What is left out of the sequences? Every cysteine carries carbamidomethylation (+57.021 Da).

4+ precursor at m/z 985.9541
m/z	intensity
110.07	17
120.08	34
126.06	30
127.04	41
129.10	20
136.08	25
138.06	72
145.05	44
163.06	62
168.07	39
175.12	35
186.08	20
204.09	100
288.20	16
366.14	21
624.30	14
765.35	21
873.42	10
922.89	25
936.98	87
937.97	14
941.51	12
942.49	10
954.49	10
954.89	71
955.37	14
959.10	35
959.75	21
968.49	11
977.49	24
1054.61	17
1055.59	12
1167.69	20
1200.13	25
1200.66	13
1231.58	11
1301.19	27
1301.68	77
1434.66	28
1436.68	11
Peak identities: -
Peptide call: no confident match
Precursor neutral mass: 3939.787 Da

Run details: Sampled organism(s): Homo sapiens. Digestion protease: trypsin. MS/MS acquired on Q Exactive HF.